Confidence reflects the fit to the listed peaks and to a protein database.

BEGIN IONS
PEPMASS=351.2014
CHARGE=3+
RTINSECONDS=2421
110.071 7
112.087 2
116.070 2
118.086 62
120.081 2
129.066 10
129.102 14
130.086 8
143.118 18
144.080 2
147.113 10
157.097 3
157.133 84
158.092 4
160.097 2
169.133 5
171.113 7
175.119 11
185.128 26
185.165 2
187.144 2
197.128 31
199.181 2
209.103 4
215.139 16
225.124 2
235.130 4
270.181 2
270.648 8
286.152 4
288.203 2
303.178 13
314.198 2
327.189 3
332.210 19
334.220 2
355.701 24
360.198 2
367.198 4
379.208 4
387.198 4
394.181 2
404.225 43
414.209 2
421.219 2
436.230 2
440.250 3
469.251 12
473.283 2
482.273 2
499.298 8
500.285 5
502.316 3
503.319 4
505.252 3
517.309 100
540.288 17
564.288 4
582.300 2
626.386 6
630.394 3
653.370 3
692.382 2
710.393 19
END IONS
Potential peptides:
* EIVGLAHGQK | near certain, 99%
Theoretical neutral mass: 1050.5822 Da
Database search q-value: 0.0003
Protein's organism: Dehalobacter restrictus
Residues whose order the peaks leave open: E1-V3, H7-Q9
Peaks accounted for: 110.071 immonium H; 129.102 y_1-18; 130.086 y_1-17; 147.113 y_1; 215.139 a_2; 225.124 b_2-18; 235.130 y_4^2+; 270.648 y_5^2+; 327.189 y_6^2+; 355.701 y_7^2+; 469.251 y_4; 540.288 y_5; 653.370 y_6; 710.393 y_7

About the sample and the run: The sample analysed here came from Dehalobacter restrictus. Protease: trypsin. MS instrument: Orbitrap Exploris 480 | fragmentation: HCD.